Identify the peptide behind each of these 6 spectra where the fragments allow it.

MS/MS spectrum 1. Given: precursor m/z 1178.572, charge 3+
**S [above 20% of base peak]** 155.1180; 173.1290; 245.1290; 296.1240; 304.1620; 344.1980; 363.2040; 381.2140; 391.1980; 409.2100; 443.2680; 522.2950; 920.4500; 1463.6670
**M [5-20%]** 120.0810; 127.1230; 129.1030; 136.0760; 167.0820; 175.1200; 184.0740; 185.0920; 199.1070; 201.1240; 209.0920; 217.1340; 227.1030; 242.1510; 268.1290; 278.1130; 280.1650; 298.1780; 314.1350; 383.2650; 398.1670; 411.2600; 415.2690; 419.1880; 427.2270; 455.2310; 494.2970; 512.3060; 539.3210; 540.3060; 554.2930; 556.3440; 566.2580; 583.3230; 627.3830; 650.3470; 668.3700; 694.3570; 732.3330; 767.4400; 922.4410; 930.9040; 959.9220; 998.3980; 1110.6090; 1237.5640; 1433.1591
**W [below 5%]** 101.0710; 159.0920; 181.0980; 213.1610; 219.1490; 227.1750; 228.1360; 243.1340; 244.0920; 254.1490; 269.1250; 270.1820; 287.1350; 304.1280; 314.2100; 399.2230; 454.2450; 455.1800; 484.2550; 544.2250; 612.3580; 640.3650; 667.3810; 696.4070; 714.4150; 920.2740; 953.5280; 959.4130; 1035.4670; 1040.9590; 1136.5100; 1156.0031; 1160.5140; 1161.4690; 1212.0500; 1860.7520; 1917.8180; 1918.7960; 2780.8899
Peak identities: [(101.0710, "imm(Q)"), (120.0810, "imm(F)"), (136.0760, "imm(Y)"), (167.0820, "internal PS-H2O"), (173.1290, "internal SI-CO"), (175.1200, "y1"), (185.0920, "internal PS"), (199.1070, "a2"), (201.1240, "internal SI"), (209.0920, "b2-H2O"), (213.1610, "internal VL"), (217.1340, "internal PF-CO"), (227.1030, "b2"), (227.1750, "internal IL"), (242.1510, "internal LQ"), (244.0920, "internal NE"), (245.1290, "internal PF"), (269.1250, "internal PGN"), (280.1650, "internal PSI-H2O"), (287.1350, "y2-NH3"), (296.1240, "b3-H2O"), (298.1780, "internal PSI"), (304.1620, "y2"), (314.1350, "b3"), (314.2100, "internal SIL"), (344.1980, "internal PFV"), (383.2650, "internal VVLA"), (391.1980, "internal KFD"), (398.1670, "internal PGNE"), (399.2230, "a4"), (409.2100, "b4-H2O"), (411.2600, "internal PSIL"), (419.1880, "y3"), (427.2270, "b4"), (443.2680, "internal PFVV"), (512.3060, "a5"), (522.2950, "b5-H2O"), (539.3210, "internal PSILQ"), (540.3060, "b5"), (544.2250, "internal PETTD"), (566.2580, "y4"), (627.3830, "internal PFVVLA"), (640.3650, "a6"), (650.3470, "b6-H2O"), (668.3700, "b6"), (694.3570, "y5"), (732.3330, "y12++"), (920.4500, "y7"), (930.9040, "y16++"), (959.4130, "y17++"), (959.9220, "y17++ M+1"), (1035.4670, "y8"), (1040.9590, "y18++"), (1110.6090, "b10"), (1136.5100, "y9"), (1212.0500, "y22++"), (1237.5640, "y10"), (1433.1591, "y26++"), (1463.6670, "y12"), (1917.8180, "y17")]
Assignment: EPSILQPFVVLASAYGPGNEPETTDPEKFDER as its M+1 isotope (secure)

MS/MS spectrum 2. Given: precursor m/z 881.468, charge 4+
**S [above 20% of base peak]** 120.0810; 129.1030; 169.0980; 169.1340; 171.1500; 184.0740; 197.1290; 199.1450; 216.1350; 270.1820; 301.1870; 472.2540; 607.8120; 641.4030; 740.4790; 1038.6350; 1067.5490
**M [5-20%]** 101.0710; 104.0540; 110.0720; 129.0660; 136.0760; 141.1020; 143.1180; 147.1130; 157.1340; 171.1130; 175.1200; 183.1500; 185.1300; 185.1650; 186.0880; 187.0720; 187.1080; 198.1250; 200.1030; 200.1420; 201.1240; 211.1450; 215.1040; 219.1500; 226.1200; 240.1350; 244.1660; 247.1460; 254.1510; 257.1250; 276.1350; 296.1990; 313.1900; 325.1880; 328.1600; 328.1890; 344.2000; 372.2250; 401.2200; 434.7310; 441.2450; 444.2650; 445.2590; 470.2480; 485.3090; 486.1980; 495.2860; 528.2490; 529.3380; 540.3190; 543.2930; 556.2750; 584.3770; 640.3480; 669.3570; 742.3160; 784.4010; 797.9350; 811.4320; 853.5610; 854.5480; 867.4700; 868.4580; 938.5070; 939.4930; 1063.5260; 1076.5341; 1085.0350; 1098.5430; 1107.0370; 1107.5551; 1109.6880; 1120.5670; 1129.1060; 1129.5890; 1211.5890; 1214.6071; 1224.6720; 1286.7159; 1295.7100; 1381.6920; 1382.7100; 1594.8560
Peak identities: [(101.0710, "imm(Q)"), (104.0540, "imm(M)"), (120.0810, "imm(F)"), (129.1030, "y1-H2O"), (147.1130, "y1"), (157.1340, "a2"), (185.1300, "b2"), (200.1030, "internal AAG"), (226.1200, "internal GAP"), (240.1350, "internal AAP"), (244.1660, "y2"), (257.1250, "internal GAQ"), (270.1820, "internal LVG"), (276.1350, "internal FGA"), (301.1870, "y3"), (313.1900, "b3"), (328.1600, "internal AQQ"), (344.2000, "internal PVF"), (372.2250, "y4"), (401.2200, "internal PVFG"), (441.2450, "b4"), (472.2540, "internal PVFGA"), (485.3090, "y5"), (540.3190, "b5"), (584.3770, "y6"), (641.4030, "y7"), (669.3570, "b6"), (740.4790, "y8"), (797.9350, "y17++"), (811.4320, "b8"), (853.5610, "y9"), (868.4580, "b9"), (939.4930, "b10"), (1038.6350, "y11"), (1067.5490, "b11"), (1109.6880, "y12"), (1214.6071, "b12"), (1295.7100, "y14"), (1382.7100, "y30-NH3++"), (1594.8560, "y17")]
Assignment: IAQQVEAAGAQFVAAPVFGAPAMADAGQLVGVLAGPK as its M+2 isotope (secure)

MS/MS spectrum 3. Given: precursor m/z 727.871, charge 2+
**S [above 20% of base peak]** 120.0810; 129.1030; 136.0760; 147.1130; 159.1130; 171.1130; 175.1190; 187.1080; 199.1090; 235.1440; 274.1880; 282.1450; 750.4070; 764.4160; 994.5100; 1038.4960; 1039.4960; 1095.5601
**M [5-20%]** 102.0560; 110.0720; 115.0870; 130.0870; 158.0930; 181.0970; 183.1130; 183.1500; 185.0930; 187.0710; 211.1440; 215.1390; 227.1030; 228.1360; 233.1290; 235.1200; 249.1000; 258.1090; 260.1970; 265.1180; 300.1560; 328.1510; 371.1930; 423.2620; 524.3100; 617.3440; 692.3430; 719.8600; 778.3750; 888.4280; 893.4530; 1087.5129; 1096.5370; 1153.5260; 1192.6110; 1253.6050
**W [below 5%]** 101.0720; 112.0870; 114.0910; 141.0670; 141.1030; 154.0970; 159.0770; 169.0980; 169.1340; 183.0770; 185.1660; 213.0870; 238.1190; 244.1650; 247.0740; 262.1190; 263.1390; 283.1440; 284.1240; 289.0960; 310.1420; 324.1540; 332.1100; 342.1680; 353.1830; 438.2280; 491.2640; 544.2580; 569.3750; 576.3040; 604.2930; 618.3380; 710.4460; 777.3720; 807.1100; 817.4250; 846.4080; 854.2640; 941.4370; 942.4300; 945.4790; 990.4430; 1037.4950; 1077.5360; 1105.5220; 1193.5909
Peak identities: [(102.0560, "imm(E)"), (129.1030, "y1-H2O"), (130.0870, "y1-NH3"), (136.0760, "imm(Y)"), (147.1130, "y1"), (235.1440, "a2"), (260.1970, "y2"), (263.1390, "b2"), (282.1450, "internal PTT-H2O"), (300.1560, "internal PTT"), (310.1420, "internal PET-H2O"), (324.1540, "internal TE(me)P-H2O"), (328.1510, "internal PET"), (342.1680, "internal TE(me)P"), (423.2620, "y3"), (438.2280, "y7-H2O++"), (524.3100, "y4"), (750.4070, "y6"), (994.5100, "y8"), (1095.5601, "y9"), (1192.6110, "y10")]
Assignment: VYPTTE(me)PETYIK (favoured); else VYPTTEPE(me)TYIK (outside chance)
The doubt is over which residue is modified.

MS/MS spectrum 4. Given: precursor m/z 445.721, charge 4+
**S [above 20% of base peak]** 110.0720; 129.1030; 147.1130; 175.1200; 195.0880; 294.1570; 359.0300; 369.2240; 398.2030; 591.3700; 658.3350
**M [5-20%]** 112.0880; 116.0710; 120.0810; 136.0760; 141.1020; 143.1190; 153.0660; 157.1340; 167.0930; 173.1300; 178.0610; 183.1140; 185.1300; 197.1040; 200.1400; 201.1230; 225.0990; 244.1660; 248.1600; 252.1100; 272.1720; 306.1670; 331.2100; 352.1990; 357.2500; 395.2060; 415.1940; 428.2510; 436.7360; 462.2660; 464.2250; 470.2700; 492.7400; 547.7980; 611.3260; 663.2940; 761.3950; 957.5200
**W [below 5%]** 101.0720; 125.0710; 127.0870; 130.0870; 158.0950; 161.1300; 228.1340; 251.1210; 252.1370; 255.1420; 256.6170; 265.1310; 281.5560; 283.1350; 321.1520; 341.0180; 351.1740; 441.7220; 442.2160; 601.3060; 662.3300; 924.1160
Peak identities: [(110.0720, "imm(H)"), (112.0880, "imm(R-NH3)"), (158.0950, "y1-NH3"), (167.0930, "a2"), (173.1300, "internal VT-CO"), (175.1200, "y1"), (183.1140, "internal VT-H2O"), (195.0880, "b2"), (197.1040, "internal SH-CO"), (201.1230, "internal VT"), (225.0990, "internal SH"), (255.1420, "y2-NH3"), (272.1720, "y2"), (283.1350, "b6-H2O++"), (294.1570, "b3"), (321.1520, "y6-NH3++"), (352.1990, "y3-NH3"), (369.2240, "y3"), (395.2060, "b4"), (398.2030, "y7++"), (441.7220, "y8++"), (464.2250, "b5-H2O"), (470.2700, "y4"), (492.7400, "b10++"), (601.3060, "y5"), (658.3350, "y6")]
Assignment: GHVTSTNVTSHGMTPPR as its M+1 isotope (secure)

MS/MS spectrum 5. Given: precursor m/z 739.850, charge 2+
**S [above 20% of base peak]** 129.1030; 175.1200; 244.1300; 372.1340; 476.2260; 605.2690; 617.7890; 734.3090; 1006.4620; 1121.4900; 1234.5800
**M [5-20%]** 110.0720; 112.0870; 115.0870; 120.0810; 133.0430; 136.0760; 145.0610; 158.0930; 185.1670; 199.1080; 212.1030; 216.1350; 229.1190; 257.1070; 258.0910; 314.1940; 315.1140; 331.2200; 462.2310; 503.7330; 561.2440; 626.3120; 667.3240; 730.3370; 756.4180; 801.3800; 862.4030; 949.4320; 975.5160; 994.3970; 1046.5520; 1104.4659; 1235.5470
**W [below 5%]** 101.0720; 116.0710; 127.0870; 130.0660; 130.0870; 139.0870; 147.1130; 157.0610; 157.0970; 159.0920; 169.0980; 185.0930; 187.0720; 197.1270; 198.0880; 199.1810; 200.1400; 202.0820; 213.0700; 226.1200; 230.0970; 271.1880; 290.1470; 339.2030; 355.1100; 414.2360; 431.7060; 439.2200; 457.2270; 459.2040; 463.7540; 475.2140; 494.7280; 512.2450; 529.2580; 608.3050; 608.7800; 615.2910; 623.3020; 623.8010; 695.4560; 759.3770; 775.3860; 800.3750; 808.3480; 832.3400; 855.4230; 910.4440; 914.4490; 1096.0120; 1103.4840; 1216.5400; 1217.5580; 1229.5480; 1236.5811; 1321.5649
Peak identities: [(112.0870, "imm(R-NH3)"), (129.1030, "internal GV-CO"), (145.0610, "b2"), (157.0970, "internal GV"), (158.0930, "y1-NH3"), (159.0920, "imm(W)"), (175.1200, "y1"), (216.1350, "a3"), (226.1200, "b3-H2O"), (229.1190, "internal LD"), (244.1300, "b3"), (290.1470, "y2"), (339.2030, "b4-H2O"), (431.7060, "y6++"), (459.2040, "y3-NH3"), (476.2260, "y3"), (494.7280, "y8-H2O++"), (503.7330, "y8++"), (529.2580, "b6"), (561.2440, "y9++"), (605.2690, "y4"), (608.7800, "y10-H2O++"), (617.7890, "y10++"), (667.3240, "y11++"), (730.3370, "precursor-H2O++"), (734.3090, "y5"), (855.4230, "b9-H2O"), (862.4030, "y6"), (949.4320, "y7"), (1006.4620, "y8"), (1103.4840, "y9-H2O"), (1104.4659, "y9-NH3"), (1121.4900, "y9"), (1217.5580, "y10-NH3"), (1234.5800, "y10")]
Assignment: SGVLDGSKEEWDR as its M+1 isotope (secure)

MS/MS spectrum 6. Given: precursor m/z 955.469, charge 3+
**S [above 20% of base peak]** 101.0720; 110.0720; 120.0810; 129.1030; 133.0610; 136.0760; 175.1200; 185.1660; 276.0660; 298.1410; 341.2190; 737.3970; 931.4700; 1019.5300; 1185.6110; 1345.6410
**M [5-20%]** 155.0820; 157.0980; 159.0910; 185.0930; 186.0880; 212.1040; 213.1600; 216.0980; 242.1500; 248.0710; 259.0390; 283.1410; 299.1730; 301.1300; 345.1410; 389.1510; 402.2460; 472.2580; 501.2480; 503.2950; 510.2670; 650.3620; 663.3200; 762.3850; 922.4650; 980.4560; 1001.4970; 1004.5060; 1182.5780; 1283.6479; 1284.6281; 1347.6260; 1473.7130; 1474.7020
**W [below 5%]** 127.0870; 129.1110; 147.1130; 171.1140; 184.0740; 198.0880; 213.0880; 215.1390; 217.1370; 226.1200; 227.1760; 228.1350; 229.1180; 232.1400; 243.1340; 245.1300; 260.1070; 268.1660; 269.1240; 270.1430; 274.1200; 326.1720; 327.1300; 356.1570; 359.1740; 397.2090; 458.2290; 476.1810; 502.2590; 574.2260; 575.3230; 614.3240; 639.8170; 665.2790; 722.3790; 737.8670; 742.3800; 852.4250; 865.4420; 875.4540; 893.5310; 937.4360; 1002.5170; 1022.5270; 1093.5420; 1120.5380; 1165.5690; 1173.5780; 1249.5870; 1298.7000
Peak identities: [(101.0720, "imm(Q)"), (120.0810, "imm(F)"), (136.0760, "imm(Y)"), (175.1200, "y1"), (185.1660, "a2"), (198.0880, "internal ASG-H2O"), (213.1600, "b2"), (216.0980, "internal ASG"), (228.1350, "internal GAV"), (283.1410, "internal PGQ"), (341.2190, "b3"), (359.1740, "internal QMV"), (402.2460, "y4"), (472.2580, "b4"), (503.2950, "y5"), (510.2670, "y10++"), (650.3620, "y6"), (737.3970, "y7"), (865.4420, "y8"), (922.4650, "y9"), (1001.4970, "b9"), (1002.5170, "y10-NH3"), (1019.5300, "y10"), (1165.5690, "y11-NH3"), (1182.5780, "y11"), (1283.6479, "y12")]
Assignment: VIQMVSDVEYAASGQTYPGQSFTGAVR as its M+3 isotope (secure)

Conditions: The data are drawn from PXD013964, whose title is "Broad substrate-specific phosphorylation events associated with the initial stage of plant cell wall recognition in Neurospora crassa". The sample derives from Neurospora crassa. The digestion used trypsin. The instrument used was Q Exactive.